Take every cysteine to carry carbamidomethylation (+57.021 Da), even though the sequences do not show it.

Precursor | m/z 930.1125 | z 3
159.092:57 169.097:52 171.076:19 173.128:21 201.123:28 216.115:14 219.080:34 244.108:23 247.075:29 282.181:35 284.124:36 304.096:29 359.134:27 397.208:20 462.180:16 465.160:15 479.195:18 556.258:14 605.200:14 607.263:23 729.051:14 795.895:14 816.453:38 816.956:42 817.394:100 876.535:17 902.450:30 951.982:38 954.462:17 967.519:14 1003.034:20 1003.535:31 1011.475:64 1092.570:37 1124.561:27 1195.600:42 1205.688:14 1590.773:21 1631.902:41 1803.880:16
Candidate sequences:
- DMGWDPAIVNVN(-17.03)GGAIAIGHPIGASGCR (very low, 35%)
Measured neutral mass: 2787.316 Da
Peak assignments:
159.092 57 imm(W)
169.097 52 internal PA
171.076 19 none
173.128 21 none
201.123 28 none
216.115 14 internal GW-CO
219.080 34 a2+
244.108 23 internal GW
247.075 29 b2+
282.181 35 internal PAI
284.124 36 internal DPA
304.096 29 b3+
359.134 27 internal GWD
397.208 20 internal DPAI
462.180 16 y4-NH3+
465.160 15 none
479.195 18 y4+
556.258 14 none
605.200 14 b5+
607.263 23 y6+
729.051 14 none
795.895 14 y17++
816.453 38 none
816.956 42 none
817.394 100 y8+
876.535 17 none
902.450 30 y19++
951.982 38 y20++
954.462 17 y9+
967.519 14 none
1003.034 20 none
1003.535 31 none
1011.475 64 y10+
1092.570 37 y23++
1124.561 27 y11+
1195.600 42 y12+
1205.688 14 none
1590.773 21 y17+
1631.902 41 none
1803.880 16 y19+

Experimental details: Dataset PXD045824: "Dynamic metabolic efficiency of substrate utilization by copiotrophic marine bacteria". The study covers Alteromonas macleodii and Ruegeria pomeroyi DSS-3. Conditions of this sample: strain: DSS-3; material: cells; medium: acetate. Digestion was done with trypsin. The spectra were recorded on Orbitrap Fusion.